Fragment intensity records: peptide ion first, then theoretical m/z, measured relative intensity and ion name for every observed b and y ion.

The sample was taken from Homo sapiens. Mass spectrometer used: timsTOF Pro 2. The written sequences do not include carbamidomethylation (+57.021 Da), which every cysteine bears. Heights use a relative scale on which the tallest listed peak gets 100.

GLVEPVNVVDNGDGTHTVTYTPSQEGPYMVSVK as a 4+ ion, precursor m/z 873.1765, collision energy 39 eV
270.1812	56	b3
333.2133	64	y3
399.2238	90	b4
412.2227	45	y7++
432.2816	23	y4
440.7335	41	y8++
496.2766	53	b5
505.2548	26	y9++
563.3221	58	y5
595.3450	14	b6
661.3265	96	y12++
709.3879	31	b7
711.8503	62	y13++
726.3855	30	y6
808.4564	57	b8
823.4382	38	y7
843.9058	100	y15++
880.4597	34	y8
907.5247	11	b9
952.9711	62	b19++
1009.5023	53	y9
1012.4933	29	y18++
1063.0172	25	y19++
1137.5609	41	y10
1224.5929	23	y11
1321.6456	45	y12
1334.1302	29	b26++

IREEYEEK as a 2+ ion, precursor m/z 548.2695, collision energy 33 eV
270.1924	11	b2
276.1554	40	y2
399.2350	18	b3
528.2776	100	b4
568.2613	22	y4
691.3409	31	b5
820.3835	40	b6
826.3465	3	y6
949.4261	17	b7
982.4476	13	y7

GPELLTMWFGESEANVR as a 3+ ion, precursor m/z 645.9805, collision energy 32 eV
274.1874	39	y2
284.1241	41	b3
294.6586	90	y5++
338.1747	39	y6++
388.2303	67	y3
397.2082	44	b4
459.2674	100	y4
510.2922	58	b5
588.3100	61	y5
597.7805	20	y10++
611.3399	21	b6
675.3420	58	y6
742.3804	39	b7
804.3846	45	y7
861.4061	73	y8
928.4597	42	b8
1008.4745	68	y9
1075.5281	11	b9
1132.5496	35	b10
1426.6420	10	y12

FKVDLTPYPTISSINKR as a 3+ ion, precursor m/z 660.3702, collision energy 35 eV
276.1707	62	b2
375.2391	90	b3
401.2289	67	b7++
409.2481	54	y7++
417.2568	13	y3
508.2984	100	y9++
530.3409	39	y4
589.8300	33	y10++
617.3729	84	y5
638.3528	78	b11++
638.3564	26	y11++
688.8802	28	y12++
704.3978	23	b6
704.4050	99	y6
801.4505	32	b7
802.9358	27	y14++
817.4890	11	y7
918.5367	60	y8
964.5139	35	b8
1015.5895	22	y9
1061.5667	86	b9
1162.6143	13	b10
1178.6528	39	y10
1275.6984	41	b11
1275.7056	35	y11